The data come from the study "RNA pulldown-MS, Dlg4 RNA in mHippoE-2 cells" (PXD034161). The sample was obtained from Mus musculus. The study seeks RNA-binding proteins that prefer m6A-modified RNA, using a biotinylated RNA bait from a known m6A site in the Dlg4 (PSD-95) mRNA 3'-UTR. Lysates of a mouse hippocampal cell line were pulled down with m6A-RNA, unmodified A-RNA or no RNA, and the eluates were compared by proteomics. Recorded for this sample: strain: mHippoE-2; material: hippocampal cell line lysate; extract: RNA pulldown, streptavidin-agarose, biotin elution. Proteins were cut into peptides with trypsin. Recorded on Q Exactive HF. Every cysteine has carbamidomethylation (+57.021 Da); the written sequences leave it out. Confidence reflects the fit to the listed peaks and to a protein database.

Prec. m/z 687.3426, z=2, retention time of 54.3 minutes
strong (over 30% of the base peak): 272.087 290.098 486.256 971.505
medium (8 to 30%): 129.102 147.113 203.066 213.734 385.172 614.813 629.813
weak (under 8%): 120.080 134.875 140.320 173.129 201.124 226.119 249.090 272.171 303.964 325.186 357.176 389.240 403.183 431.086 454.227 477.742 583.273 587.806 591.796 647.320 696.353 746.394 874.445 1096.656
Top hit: SDSLPQVEELEK
Reliability: near certain
Other contenders: none in contention
Modified residues: none; Theoretical neutral mass: 1372.6722 Da; Precursor mass error: -1.1 ppm; Explained intensity: 78%; Protein match: Protein phosphatase Slingshot homolog 1 (Ssh1, Q76I79); Protein positions: 583-594; Species: Mus musculus
Ion assignments: 129.102 -> y1-H2O | 147.113 -> y1 | 173.129 -> internal SL-CO | 201.124 -> internal SL | 203.066 -> b2 | 226.119 -> internal PQ | 272.087 -> b3-H2O | 290.098 -> b3 | 325.186 -> internal PQV | 357.176 -> internal QVE | 385.172 -> b4-H2O | 389.240 -> y3 | 403.183 -> b4 | 454.227 -> internal PQVE | 477.742 -> y8-NH3 2+ | 486.256 -> y8 2+ | 583.273 -> internal PQVEE | 647.320 -> y5 | 696.353 -> internal PQVEEL | 746.394 -> y6 | 874.445 -> y7 | 971.505 -> y8